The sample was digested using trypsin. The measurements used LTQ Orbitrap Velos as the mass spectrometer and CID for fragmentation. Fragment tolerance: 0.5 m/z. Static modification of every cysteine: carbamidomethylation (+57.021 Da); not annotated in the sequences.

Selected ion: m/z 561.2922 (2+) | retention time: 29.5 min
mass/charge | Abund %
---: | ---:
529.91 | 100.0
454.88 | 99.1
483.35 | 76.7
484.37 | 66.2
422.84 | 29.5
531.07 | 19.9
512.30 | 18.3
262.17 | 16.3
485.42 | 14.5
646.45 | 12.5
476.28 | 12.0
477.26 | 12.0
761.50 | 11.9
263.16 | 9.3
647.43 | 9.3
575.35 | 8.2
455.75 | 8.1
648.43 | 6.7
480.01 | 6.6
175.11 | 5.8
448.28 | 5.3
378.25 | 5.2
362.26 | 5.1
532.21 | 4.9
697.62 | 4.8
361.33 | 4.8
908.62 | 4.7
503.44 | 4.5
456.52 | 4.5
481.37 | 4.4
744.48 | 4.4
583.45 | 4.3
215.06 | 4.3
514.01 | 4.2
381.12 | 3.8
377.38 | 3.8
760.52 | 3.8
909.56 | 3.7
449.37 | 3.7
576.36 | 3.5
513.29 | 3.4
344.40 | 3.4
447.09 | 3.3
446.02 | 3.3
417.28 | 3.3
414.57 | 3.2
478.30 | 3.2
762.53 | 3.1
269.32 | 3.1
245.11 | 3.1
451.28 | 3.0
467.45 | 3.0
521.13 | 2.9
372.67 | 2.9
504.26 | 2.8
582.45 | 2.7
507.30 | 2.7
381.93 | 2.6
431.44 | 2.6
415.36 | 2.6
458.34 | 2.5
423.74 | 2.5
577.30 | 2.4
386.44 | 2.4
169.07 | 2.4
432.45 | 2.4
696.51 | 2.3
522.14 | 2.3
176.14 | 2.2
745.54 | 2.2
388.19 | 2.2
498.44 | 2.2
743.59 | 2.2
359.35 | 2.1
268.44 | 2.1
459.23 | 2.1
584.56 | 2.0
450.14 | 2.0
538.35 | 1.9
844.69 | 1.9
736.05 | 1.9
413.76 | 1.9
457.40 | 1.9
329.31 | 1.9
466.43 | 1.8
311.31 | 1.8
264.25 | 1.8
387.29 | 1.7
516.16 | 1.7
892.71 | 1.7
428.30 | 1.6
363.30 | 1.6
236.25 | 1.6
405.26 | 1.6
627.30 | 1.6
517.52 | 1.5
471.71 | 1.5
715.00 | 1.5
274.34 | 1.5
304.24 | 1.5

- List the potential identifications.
  VDFNVPM[+15.9949]KR [fairly high, 95%]

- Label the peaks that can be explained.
  y1 175.11, b3 362.26, b3 iso1 363.30, a4 448.28, b4-H2O 458.34, b4 476.28, b5 575.35, b5 iso1 576.36, y5 646.45, y6 760.52

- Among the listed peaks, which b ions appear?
  b3, b4 and b5.

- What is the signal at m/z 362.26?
  At m/z 362.26: b3, corresponding to the first 3 residues (VDF), charge 1+.